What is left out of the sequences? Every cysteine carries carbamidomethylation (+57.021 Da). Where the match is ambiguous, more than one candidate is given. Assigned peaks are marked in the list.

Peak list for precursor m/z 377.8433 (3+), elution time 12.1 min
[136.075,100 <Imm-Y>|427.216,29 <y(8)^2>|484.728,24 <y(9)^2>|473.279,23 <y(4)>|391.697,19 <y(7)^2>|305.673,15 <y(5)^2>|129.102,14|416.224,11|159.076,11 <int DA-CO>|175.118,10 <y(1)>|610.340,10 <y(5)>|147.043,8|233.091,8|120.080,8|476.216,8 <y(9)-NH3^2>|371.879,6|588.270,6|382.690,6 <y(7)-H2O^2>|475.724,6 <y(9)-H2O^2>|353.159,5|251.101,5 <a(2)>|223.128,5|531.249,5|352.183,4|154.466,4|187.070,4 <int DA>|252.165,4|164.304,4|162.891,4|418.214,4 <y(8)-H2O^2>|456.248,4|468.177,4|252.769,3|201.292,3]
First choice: YDAGDHGLQR, 99%
Molecular formula: C47H70N16O17; Precursor error: -2.1 ppm; Bond coverage: 6 of 9; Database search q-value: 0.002; Protein's organism: Caenorhabditis elegans; Neutral mass: 1130.508 Da; Order not fixed by the main ion series: G4-D5, G7-Q9

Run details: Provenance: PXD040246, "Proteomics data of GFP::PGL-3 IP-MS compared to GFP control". The sample is from Caenorhabditis elegans. The sample: material: embryos; treatment: heat stress (26 °C); extract: GFP-Trap immunoprecipitation. Digestion protease: trypsin. Instrument: Orbitrap Exploris 480, HCD.